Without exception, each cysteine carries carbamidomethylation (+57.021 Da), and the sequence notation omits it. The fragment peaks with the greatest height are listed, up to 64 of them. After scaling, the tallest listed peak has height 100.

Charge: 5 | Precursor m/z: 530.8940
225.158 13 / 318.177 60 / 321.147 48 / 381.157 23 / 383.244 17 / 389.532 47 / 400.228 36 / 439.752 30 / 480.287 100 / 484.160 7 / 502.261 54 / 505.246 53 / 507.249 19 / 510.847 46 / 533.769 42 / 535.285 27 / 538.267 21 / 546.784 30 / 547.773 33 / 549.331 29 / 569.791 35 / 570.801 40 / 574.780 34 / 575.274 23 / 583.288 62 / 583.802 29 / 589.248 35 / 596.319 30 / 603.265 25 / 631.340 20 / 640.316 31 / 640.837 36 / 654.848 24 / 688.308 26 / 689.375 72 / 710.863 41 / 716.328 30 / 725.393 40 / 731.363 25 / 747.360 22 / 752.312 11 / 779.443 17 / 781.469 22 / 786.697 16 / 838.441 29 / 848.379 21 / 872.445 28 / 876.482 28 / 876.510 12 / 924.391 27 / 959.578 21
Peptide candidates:
- KLTAYHEGGHAIVALNVPLADPVHK: 90%
PTMs: none; Calculated monoisotopic mass: 2649.4391 Da; Precursor error: -2.1 ppm; Matched intensity: 25%; Bonds covered: 8 of 24; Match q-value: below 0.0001
Interpreted peaks: 383.244 = y3 | 480.287 = y4 | 779.443 = y7 | 876.482 = y8 | 547.773 = b10²⁺ | 583.288 = b11²⁺ | 689.375 = b13²⁺ | 838.441 = b16²⁺ | 225.158 = b2-NH3 | 574.780 = b11-NH3²⁺

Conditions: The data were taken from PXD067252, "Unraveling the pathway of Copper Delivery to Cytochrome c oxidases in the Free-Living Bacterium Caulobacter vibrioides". Sample: Caulobacter vibrioides NA1000. The digesting enzyme was trypsin. MS used: timsTOF Pro.